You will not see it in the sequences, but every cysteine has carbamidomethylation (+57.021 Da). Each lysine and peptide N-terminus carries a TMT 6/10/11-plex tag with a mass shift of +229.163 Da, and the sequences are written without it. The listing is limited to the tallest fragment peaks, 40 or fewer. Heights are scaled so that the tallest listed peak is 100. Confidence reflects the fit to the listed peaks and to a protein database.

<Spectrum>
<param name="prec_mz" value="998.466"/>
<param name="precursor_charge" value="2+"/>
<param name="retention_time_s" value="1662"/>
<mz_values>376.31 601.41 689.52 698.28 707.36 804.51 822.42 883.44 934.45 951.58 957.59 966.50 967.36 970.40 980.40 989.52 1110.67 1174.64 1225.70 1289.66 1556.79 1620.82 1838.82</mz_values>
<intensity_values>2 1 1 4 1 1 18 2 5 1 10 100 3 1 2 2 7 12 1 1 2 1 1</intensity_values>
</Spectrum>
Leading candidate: SSSSEDGSM(+15.99)GSFSEK
Confidence in the match: 90%
Modifications: oxidation on M9
Molecular formula: C75[13C]8H132N18[15N]2O34S
Monoisotopic mass: 1994.9145 Da
Matched intensity: 78%
Source protein: ER membrane protein complex subunit 1 (EMC1, Q8N766)
Measured neutral mass: 1994.917 Da
Identified fragments:
  883.44 y6
  1174.64 y9 +GSM(+15.99)
  1289.66 y10 +D
  707.36 b5
  822.42 b6 +D
  966.50 b8 +GS
  804.51 b6-H2O
  989.52 p-H2O++
  967.36 b8 isotope

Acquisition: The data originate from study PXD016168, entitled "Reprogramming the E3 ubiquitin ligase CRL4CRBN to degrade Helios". The analysed material came from Homo sapiens. Sample conditions: run type: fraction series; strain: Jurkat; material: cells; health: T-cell acute lymphoblastic leukemia cell line; time: 4 hours; tmt channels: vehicle (DMSO) x3, ALV1 1 µM, ALV2 1 µM; fraction: 20. The protease used was trypsin. Run on Orbitrap Fusion Lumos, fragmented with CID. Fragment tolerance: 0.5 m/z.